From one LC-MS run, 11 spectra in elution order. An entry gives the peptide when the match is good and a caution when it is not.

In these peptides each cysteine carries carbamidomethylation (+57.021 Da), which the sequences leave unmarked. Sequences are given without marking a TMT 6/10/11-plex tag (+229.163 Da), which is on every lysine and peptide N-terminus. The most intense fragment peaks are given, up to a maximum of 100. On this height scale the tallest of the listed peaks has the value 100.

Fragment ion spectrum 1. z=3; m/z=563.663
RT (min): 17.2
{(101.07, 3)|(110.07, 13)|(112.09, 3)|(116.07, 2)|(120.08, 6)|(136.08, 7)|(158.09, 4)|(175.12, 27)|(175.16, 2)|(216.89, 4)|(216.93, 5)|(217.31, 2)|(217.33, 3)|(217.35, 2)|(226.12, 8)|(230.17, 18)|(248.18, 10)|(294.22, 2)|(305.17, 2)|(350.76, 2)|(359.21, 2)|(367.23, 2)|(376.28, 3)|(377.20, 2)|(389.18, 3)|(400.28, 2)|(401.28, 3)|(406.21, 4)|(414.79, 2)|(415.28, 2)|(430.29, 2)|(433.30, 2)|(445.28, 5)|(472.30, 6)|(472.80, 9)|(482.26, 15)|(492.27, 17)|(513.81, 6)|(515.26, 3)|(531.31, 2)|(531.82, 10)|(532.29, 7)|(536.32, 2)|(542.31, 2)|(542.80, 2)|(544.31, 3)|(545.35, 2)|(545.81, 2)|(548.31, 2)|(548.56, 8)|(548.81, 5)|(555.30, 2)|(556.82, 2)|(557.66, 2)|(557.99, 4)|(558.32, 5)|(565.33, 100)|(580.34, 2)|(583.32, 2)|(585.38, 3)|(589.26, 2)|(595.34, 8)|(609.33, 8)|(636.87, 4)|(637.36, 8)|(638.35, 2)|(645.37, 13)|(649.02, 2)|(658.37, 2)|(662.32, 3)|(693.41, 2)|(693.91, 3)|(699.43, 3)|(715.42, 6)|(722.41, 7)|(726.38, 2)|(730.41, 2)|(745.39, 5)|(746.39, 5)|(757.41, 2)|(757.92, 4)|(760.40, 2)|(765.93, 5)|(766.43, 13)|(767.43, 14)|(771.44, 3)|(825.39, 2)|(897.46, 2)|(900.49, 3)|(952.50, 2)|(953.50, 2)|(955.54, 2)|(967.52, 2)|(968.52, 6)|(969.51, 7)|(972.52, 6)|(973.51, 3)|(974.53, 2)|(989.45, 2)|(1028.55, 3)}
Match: KLQDQ(deam)SNIQR
Match confidence: less likely
Alternative assignments: KLQ(deam)DQSNIQR (less likely); KLQDQSN(deam)IQR (less likely); KLQDQSNIQ(deam)R (less likely)
The site of the modification is ambiguous.
Matched peaks, assuming the first:
175.12	y1 +R
746.39	y6
294.22	b1++ +K
350.76	b2++ +L
414.79	b3++ +Q
472.30	b4++ +D
580.34	b6++ +Q(deam)S
637.36	b7++ +N
693.91	b8++ +I
158.09	y1-NH3
557.66	precursor-H2O+++
557.99	precursor-NH3+++
101.07	imm. Q
112.09	imm. R-NH3
230.17	tag ion
558.32	precursor-NH3+++ M+1

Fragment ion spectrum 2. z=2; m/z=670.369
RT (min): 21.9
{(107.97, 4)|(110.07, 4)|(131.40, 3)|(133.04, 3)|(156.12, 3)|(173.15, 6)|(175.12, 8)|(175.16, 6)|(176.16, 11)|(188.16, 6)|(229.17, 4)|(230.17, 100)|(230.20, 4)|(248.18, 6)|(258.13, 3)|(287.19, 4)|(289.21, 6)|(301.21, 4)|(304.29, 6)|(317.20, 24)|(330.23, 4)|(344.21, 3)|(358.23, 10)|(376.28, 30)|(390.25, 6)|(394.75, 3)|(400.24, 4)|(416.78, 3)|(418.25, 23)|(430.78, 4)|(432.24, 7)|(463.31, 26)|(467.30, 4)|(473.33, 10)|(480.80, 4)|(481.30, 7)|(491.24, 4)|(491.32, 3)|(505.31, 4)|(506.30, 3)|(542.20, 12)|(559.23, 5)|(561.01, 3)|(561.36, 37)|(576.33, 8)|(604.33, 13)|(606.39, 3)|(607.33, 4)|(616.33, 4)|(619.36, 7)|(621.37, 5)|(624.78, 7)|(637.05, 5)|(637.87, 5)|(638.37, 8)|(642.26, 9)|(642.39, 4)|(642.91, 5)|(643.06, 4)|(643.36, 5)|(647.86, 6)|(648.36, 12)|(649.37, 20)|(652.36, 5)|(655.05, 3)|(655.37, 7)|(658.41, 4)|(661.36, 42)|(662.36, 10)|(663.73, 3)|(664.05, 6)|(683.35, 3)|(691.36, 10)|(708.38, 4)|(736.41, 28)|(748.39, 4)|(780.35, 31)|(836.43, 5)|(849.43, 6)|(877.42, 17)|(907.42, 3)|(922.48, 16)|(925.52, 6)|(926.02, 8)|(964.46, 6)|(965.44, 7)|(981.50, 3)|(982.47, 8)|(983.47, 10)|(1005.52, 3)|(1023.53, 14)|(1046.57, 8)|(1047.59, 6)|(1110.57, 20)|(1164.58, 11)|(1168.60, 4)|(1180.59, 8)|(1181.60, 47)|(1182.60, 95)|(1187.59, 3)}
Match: STWSGESK
Match confidence: almost certain
Alternative assignments: none in contention
Matched peaks:
376.28	y1 +K
463.31	y2 +S
649.37	y4 +GE
736.41	y5 +S
922.48	y6 +W
1023.53	y7 +T
317.20	b1 +S
418.25	b2 +T
604.33	b3 +W
691.36	b4 +S
748.39	b5 +G
877.42	b6 +E
964.46	b7 +S
1005.52	y7-H2O
400.24	b2-H2O
289.21	a1
390.25	a2
576.33	a3
849.43	a6
661.36	precursor-H2O++
230.17	tag ion

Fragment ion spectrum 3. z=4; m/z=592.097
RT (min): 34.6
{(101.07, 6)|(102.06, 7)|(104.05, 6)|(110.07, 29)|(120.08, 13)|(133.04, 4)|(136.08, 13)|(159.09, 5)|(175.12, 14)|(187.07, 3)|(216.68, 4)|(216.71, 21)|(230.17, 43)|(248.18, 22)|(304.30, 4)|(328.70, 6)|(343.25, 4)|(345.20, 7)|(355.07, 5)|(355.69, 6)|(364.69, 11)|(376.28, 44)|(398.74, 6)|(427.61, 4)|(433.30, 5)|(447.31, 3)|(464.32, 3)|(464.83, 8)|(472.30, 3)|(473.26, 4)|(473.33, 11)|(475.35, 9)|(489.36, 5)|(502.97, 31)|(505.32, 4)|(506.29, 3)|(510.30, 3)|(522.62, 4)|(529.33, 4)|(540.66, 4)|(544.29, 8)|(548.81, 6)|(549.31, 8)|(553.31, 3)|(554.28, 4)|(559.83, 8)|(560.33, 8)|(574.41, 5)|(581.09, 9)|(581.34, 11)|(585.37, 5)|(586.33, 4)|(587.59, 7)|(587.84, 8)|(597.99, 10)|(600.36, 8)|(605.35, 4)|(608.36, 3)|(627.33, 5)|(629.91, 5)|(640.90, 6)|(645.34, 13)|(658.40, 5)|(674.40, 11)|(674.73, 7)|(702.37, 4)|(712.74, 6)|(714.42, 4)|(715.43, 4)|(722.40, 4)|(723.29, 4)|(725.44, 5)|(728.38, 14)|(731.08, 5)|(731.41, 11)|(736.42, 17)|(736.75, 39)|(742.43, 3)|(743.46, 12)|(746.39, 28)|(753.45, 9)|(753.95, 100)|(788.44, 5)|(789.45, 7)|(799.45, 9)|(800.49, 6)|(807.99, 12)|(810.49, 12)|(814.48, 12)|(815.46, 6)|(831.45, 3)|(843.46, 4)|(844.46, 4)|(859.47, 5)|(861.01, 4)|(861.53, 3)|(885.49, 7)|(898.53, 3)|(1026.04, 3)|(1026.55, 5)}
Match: DAGATTIPETKPEVVK with a sodium ion in place of a proton (+21.982 Da) (unlocalised)
Match confidence: highly likely
Alternative assignments: none in contention
Matched peaks:
376.28	y1 +K
475.35	y2 +V
574.41	y3 +V
725.44	y4 +E(na)
640.90	y7++ +TKP
427.61	y7+++
753.95	y9++ +PE
502.97	y9+++
810.49	y10++ +I
540.66	y10+++
861.01	y11++ +T
674.40	y15+++
345.20	b1 +D
473.26	b3 +AG
544.29	b4 +A
645.34	b5 +T
746.39	b6 +T
627.33	b5-H2O
728.38	b6-H2O
587.59	precursor-H2O++++
587.84	precursor-NH3++++
102.06	imm. E
230.17	tag ion

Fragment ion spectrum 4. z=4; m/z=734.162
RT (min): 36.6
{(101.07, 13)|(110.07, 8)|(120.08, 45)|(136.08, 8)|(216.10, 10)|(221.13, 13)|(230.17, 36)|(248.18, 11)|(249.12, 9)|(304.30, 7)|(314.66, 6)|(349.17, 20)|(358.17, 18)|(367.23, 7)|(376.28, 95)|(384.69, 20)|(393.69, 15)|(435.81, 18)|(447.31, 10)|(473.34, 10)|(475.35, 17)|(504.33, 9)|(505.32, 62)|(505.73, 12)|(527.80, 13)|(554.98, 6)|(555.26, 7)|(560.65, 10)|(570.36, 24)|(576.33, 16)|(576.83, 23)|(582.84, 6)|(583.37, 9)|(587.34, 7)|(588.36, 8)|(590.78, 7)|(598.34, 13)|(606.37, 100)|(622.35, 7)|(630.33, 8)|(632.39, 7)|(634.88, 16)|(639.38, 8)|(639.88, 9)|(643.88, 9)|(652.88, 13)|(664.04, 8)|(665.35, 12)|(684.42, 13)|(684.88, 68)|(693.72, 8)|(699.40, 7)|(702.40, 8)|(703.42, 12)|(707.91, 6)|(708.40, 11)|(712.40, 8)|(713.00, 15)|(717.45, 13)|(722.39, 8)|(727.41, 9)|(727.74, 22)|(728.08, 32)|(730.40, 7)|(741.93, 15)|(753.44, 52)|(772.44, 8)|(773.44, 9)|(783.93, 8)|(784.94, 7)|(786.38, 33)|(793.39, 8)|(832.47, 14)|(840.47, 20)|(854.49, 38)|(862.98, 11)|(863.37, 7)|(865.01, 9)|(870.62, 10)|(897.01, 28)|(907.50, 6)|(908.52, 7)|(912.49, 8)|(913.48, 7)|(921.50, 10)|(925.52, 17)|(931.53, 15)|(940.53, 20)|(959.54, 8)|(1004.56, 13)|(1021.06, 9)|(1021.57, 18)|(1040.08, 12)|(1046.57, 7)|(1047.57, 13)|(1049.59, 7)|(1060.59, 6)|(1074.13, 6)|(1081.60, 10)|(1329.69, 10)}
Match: HM(ox)NSAPQKPTLLSQATFTEK isolated at M+1
Match confidence: almost certain
Alternative assignments: none in contention
Protein match: Nuclear pore complex protein Nup107 (Nup107, P52590)
Species: Rattus norvegicus
Matched peaks:
376.28	y1 +K
505.32	y2 +E
606.37	y3 +T
753.44	y4 +F
854.49	y5 +T
925.52	y6 +A
1074.13	y15++
367.23	b1 +H
314.66	b3++ +M(ox)N
358.17	b4++ +S
786.38	b5 +A
393.69	b5++
684.88	b8++ +PQK
783.93	b10++ +PT
840.47	b11++ +L
560.65	b11+++
897.01	b12++ +L
598.34	b12+++
940.53	b13++ +S
1004.56	b14++ +Q
1040.08	b15++ +A
693.72	b15+++
588.36	y3-H2O
907.50	y6-H2O
349.17	b4-H2O++
384.69	b5-H2O++
931.53	b13-H2O++
1081.60	b16-H2O++
216.10	int(SQ)
221.13	int(TF-CO)
249.12	int(TF)
684.42	int(QKPT)
101.07	imm. Q
110.07	imm. H
120.08	imm. F
230.17	tag ion

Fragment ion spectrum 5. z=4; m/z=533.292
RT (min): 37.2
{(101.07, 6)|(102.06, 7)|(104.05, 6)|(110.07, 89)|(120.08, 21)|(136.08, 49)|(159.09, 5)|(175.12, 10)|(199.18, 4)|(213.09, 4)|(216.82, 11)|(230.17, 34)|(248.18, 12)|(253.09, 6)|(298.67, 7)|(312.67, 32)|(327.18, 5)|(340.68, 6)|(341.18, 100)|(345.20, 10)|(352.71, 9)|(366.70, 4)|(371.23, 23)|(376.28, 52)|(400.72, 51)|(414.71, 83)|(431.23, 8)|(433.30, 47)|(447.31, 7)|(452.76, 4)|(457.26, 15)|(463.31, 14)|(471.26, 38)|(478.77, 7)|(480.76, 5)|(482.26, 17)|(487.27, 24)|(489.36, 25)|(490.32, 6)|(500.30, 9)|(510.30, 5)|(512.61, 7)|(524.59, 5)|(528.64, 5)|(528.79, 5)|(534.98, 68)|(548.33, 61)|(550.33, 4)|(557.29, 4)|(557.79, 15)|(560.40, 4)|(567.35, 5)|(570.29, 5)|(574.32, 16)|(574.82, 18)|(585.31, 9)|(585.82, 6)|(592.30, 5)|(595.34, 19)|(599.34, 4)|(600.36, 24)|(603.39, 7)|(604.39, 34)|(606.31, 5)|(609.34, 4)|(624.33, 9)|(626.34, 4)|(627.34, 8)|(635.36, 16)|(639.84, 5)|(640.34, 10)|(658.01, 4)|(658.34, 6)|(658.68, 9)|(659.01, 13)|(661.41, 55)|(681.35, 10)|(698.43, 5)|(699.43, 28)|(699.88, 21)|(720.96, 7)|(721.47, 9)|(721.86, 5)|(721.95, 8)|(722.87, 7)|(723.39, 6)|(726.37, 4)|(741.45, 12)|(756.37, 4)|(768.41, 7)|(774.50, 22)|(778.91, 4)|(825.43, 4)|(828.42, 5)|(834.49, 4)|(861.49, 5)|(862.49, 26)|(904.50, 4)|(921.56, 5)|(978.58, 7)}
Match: DHLHEVLLCSDLAK + a sodium ion in place of a proton (+21.982 Da) (site open)
Match confidence: more likely than not
Alternative assignments: none in contention
Matched peaks:
376.28	y1 +K
447.31	y2 +A
560.40	y3 +L
585.82	y8++
635.36	y9++ +V
699.88	y10++ +E
768.41	y11++ +H
512.61	y11+++
345.20	b1 +D
482.26	b2 +H
595.34	b3 +L
366.70	b4++ +H
431.23	b5++ +E
480.76	b6++ +V
567.35	a3
528.79	precursor-H2O++++
102.06	imm. E
110.07	imm. H
230.17	tag ion

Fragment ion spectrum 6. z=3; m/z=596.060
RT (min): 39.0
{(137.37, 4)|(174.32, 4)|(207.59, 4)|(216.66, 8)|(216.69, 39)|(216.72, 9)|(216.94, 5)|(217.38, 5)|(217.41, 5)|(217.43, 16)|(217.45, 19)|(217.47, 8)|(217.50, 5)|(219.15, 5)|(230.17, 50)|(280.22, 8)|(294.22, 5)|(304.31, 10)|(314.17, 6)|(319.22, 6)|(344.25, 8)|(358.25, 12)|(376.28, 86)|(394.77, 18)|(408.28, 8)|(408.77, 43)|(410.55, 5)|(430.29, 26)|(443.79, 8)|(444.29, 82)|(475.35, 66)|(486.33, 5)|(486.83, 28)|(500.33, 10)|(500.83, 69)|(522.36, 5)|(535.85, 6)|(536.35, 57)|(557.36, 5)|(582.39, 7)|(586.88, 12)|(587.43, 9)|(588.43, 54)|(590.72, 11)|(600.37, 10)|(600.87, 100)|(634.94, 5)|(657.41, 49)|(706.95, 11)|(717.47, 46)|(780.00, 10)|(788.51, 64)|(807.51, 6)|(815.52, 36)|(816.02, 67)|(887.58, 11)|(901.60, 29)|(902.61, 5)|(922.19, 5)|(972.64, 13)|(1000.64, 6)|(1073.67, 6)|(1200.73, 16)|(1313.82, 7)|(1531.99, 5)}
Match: KGAANGLAGLVK
Match confidence: more likely than not
Alternative assignments: none in contention
Matched peaks:
376.28	y1 +K
475.35	y2 +V
588.43	y3 +L
443.79	y7++
1000.64	y8 +N
600.37	y11++ +GAA
587.43	b1 +K
294.22	b1++
358.25	b3++ +GA
535.85	b7++
230.17	tag ion

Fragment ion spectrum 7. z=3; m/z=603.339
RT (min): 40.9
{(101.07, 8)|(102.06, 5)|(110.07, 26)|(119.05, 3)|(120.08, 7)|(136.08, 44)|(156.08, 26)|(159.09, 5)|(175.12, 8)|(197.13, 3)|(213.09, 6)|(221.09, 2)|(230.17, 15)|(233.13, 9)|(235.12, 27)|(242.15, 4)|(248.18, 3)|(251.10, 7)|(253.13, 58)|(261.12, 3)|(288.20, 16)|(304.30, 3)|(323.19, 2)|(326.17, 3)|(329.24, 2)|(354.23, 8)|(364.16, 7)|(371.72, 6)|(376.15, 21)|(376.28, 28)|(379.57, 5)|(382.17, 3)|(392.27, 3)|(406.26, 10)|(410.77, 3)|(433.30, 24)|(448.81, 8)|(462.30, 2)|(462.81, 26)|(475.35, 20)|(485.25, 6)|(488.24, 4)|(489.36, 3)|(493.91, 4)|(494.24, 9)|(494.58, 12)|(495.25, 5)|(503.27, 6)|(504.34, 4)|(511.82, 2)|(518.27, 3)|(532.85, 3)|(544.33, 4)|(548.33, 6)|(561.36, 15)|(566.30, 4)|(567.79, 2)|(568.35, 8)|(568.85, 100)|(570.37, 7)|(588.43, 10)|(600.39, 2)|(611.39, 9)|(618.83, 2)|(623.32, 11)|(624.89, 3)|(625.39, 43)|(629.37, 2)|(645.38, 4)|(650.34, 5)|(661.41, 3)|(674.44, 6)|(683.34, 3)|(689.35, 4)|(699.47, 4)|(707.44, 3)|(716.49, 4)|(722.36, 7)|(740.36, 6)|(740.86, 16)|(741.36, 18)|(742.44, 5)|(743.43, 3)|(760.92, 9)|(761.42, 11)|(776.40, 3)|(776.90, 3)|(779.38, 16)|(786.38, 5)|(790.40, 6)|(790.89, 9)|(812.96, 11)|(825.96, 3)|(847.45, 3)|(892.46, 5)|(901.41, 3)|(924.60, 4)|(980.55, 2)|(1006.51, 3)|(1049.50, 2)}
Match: GTDFQ(deam)LNQLQGK
Match confidence: highly likely
Alternative assignments: none in contention
Matched peaks:
376.28	y1 +K
433.30	y2 +G
561.36	y3 +Q
674.44	y4 +L
503.27	b3 +GTD
650.34	b4 +F
779.38	b5 +Q(deam)
892.46	b6 +L
1006.51	b7 +N
544.33	y3-NH3
485.25	b3-H2O
101.07	imm. Q
120.08	imm. F
230.17	tag ion

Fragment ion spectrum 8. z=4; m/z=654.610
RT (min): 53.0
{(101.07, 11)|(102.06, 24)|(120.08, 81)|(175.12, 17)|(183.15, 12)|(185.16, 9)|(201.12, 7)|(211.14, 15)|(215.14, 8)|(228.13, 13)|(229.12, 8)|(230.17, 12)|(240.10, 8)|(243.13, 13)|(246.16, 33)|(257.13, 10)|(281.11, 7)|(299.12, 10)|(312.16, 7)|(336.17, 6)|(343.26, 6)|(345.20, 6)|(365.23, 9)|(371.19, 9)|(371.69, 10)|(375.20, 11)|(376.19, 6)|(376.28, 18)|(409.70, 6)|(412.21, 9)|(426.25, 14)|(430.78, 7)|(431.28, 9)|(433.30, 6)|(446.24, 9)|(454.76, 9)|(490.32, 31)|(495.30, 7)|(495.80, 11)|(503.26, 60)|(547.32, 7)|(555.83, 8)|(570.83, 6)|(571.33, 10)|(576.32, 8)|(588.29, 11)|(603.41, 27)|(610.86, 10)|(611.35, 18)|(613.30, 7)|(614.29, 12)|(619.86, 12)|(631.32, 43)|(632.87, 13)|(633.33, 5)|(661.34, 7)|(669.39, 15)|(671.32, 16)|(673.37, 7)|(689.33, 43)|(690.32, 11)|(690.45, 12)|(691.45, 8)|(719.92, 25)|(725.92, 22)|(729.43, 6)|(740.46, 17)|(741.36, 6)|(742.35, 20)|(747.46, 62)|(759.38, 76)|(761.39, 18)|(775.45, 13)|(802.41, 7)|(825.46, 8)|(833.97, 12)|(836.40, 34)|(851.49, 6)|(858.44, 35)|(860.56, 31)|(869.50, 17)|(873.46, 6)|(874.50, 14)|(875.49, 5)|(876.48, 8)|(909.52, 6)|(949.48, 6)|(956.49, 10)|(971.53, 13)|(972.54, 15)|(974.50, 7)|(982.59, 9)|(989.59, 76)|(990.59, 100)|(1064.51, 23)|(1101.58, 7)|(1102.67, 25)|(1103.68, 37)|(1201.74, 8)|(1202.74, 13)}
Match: N(deam)ENTFLDLTVQQIEHLNK
Match confidence: highly likely
Alternative assignments: NEN(deam)TFLDLTVQQIEHLNK (less likely)
The site of the modification is ambiguous.
Protein match: UTP--glucose-1-phosphate uridylyltransferase (Ugp2, A0A9K3Y8H8)
Species: Rattus norvegicus
Matched peaks, assuming the first:
376.28	y1 +K
490.32	y2 +N
603.41	y3 +L
740.46	y4 +H
869.50	y5 +E
982.59	y6 +I
555.83	y7++ +Q
619.86	y8++ +Q
669.39	y9++ +V
719.92	y10++ +T
833.97	y12++ +DL
345.20	b1 +N(deam)
588.29	b3 +EN
689.33	b4 +T
836.40	b5 +F
949.48	b6 +L
1064.51	b7 +D
851.49	y5-H2O
426.25	y5-H2O++
547.32	y7-NH3++
610.86	y8-H2O++
611.35	y8-NH3++
825.46	y12-NH3++
671.32	b4-H2O
661.34	a4
101.07	imm. Q
102.06	imm. E
120.08	imm. F
230.17	tag ion

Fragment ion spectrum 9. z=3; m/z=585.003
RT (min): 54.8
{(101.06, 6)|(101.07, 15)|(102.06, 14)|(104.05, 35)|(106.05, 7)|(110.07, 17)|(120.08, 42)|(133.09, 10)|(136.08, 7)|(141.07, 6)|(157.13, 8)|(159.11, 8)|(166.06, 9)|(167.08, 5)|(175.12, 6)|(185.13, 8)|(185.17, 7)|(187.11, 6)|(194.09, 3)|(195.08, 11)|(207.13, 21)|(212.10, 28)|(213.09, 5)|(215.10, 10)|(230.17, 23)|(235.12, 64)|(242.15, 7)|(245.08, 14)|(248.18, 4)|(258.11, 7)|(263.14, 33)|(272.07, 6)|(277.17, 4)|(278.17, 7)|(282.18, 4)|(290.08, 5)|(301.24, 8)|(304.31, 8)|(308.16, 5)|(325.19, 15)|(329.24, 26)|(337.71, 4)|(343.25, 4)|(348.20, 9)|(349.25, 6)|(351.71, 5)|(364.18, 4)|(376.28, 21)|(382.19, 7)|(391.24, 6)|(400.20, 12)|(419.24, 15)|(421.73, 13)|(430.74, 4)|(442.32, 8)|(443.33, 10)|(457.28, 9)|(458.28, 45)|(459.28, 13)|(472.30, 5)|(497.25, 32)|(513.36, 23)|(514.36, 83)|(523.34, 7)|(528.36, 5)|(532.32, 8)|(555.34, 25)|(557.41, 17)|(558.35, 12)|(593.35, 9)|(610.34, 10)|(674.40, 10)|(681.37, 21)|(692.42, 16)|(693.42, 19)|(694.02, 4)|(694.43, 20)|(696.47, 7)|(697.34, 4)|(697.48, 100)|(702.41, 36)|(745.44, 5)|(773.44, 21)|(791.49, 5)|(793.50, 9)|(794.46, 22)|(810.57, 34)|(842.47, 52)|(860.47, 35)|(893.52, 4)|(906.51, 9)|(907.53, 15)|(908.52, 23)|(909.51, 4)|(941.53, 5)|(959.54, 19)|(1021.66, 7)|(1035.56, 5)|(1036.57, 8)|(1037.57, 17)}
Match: VEPFASVIALPHPF
Match confidence: almost certain
Alternative assignments: none in contention
Protein match: Large ribosomal subunit protein uL1m (Mrpl1, D3ZFE9)
Species: Rattus norvegicus
Matched peaks:
263.14	y2 +PF
400.20	y3 +H
497.25	y4 +P
610.34	y5 +L
681.37	y6 +A
794.46	y7 +I
893.52	y8 +V
329.24	b1 +V
458.28	b2 +E
555.34	b3 +P
702.41	b4 +F
773.44	b5 +A
860.47	b6 +S
959.54	b7 +V
382.19	y3-H2O
842.47	b6-H2O
941.53	b7-H2O
301.24	a1
745.44	a5
348.20	int(LPH)
419.24	int(ALPH)
102.06	imm. E
110.07	imm. H
120.08	imm. F
230.17	tag ion

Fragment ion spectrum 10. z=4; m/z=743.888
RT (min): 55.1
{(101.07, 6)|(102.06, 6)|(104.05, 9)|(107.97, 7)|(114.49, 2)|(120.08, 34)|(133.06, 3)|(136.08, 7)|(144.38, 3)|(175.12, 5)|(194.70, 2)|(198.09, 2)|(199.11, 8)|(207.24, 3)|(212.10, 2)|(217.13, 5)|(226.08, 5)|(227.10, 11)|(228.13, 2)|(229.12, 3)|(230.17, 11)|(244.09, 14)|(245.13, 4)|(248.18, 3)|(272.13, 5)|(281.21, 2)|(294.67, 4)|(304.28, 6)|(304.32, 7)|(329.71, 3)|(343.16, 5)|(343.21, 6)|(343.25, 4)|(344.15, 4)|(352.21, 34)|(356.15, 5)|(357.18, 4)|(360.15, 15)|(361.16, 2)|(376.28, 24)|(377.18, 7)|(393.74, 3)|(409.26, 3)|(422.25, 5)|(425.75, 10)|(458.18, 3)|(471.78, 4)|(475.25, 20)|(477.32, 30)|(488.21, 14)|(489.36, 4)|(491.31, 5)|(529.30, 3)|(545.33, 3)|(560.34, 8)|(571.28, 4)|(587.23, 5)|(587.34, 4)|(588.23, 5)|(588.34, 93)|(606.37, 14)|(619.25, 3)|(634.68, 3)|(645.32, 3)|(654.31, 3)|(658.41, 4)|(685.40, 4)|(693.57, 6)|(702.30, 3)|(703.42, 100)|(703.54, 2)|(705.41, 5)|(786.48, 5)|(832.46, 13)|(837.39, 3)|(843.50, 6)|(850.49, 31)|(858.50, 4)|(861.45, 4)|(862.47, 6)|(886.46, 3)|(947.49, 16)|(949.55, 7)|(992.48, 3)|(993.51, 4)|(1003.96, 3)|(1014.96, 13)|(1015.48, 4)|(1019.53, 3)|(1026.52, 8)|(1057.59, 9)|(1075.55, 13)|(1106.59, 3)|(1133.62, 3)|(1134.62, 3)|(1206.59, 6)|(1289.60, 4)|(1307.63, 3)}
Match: NMIPFDQM(ox)TIDDLNEVFPETK isolated at M+1
Match confidence: highly likely
Alternative assignments: NMIPFDQM(ox)TIDDLN(deam)EVFPETK (less likely)
A deamidated peptide is hard to tell from a heavier isotope of the unmodified one.
Protein match: ATP synthase peripheral stalk subunit d, mitochondrial (Atp5pd, P31399)
Species: Rattus norvegicus
Matched peaks, assuming the first:
376.28	y1 +K
477.32	y2 +T
606.37	y3 +E
703.42	y4 +P
352.21	y4++
850.49	y5 +F
425.75	y5++
949.55	y6 +V
475.25	b2 +NM
588.34	b3 +I
685.40	b4 +P
832.46	b5 +F
947.49	b6 +D
1075.55	b7 +Q
343.21	y4-H2O++
560.34	a3
199.11	int(PE-CO)
217.13	int(PF-CO)
227.10	int(PE)
228.13	int(LN)
229.12	int(ID)
244.09	int(DQ)
245.13	int(PF)
343.16	int(DLN)
344.15	int(IDD)
357.18	int(LNE)
360.15	int(PFD)
488.21	int(PFDQ)
101.07	imm. Q
102.06	imm. E
104.05	imm. M
120.08	imm. F
230.17	tag ion

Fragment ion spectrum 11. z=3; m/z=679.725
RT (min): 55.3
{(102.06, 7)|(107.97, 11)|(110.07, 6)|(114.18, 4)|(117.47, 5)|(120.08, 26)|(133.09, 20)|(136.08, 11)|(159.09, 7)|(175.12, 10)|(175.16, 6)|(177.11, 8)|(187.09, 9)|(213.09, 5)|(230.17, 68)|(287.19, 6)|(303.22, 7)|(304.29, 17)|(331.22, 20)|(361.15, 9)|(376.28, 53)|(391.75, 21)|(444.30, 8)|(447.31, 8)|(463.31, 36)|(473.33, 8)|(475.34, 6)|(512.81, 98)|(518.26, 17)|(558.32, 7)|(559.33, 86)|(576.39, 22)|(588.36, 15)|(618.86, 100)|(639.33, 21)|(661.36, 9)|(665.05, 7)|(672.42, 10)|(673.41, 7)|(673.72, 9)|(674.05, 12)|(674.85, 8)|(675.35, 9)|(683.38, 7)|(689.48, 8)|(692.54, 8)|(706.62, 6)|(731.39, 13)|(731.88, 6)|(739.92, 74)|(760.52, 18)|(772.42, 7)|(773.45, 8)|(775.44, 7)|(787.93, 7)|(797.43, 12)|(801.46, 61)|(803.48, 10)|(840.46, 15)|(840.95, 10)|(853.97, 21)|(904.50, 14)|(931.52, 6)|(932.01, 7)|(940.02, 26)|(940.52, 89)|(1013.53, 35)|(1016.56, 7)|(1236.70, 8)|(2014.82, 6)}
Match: TIDIEPDIEALLSK + a sodium ion in place of a proton (+21.982 Da) (site open)
Match confidence: highly likely
Alternative assignments: none in contention
Protein match: Glutathione peroxidase 1 (Gpx1, P04041)
Species: Rattus norvegicus
Matched peaks:
376.28	y1 +K
463.31	y2 +S
576.39	y3 +L
689.48	y4 +L
760.52	y5 +A
512.81	y7++ +IE(na)
1236.70	y9 +PD
618.86	y9++
683.38	y10++ +E
739.92	y11++ +I
797.43	y12++ +D
853.97	y13++ +I
331.22	b1 +T
444.30	b2 +I
559.33	b3 +D
672.42	b4 +I
801.46	b5 +E
1013.53	b7 +PD
303.22	a1
673.72	precursor-H2O+++
674.05	precursor-NH3+++
213.09	int(PD)
102.06	imm. E
230.17	tag ion

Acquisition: Derived from Rattus norvegicus. Sample conditions: material: adenohypophysis; multiplexed conditions: negative control and GnRH (gonadorelin) treated. Digestion enzyme: trypsin. MS instrument: Q Exactive HF | fragmentation: HCD.